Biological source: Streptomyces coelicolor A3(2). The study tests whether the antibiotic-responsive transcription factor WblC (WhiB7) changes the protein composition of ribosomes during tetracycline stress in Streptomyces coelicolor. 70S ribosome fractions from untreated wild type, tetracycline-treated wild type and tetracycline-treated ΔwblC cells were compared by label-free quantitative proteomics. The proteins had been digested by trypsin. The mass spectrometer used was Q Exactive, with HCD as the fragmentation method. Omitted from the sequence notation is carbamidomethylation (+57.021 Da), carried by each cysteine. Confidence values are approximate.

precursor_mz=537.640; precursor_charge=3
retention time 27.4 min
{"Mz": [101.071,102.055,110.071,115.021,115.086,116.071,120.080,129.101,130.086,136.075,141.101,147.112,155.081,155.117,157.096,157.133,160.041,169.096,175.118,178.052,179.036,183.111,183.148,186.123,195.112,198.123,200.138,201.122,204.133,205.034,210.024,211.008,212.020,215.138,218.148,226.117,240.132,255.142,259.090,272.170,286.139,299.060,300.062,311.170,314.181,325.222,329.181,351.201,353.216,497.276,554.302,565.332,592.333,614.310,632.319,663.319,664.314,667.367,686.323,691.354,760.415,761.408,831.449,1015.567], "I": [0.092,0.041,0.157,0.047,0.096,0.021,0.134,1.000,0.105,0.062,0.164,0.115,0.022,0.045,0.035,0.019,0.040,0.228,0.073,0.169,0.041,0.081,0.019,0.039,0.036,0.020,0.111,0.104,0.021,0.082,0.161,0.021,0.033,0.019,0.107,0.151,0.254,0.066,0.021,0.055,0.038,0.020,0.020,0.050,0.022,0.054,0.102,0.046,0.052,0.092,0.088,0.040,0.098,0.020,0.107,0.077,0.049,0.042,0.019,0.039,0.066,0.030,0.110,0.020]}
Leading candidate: AKEVPAAIAKGVEEAK - 99%
PTMs: none; Share of listed intensity explained: 49%; Bonds covered: 10 of 15; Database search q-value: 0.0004; Source protein: Small ribosomal subunit protein uS5 (rpsE, P46790); Organism: Streptomyces coelicolor; Measured neutral mass: 1609.898 Da; Residues the ladder does not order: A1-K2, P5-A6, G11-E14
Interpreted peaks: 129.101 = y1-H2O; 240.132 = int(PAA); 147.112 = y1; 200.138 = b2; 831.449 = y8; 218.148 = y2; 632.319 = y6; 130.086 = y1-NH3; 201.122 = y2-NH3; 329.181 = b3; 592.333 = y12^2; 183.111 = b2-NH3; 760.415 = y7; 353.216 = int(PAAI); 311.170 = b3-H2O; 667.367 = b7; 102.055 = Imm-E; 286.139 = int(GVE); 614.310 = y6-H2O; 1015.567 = y10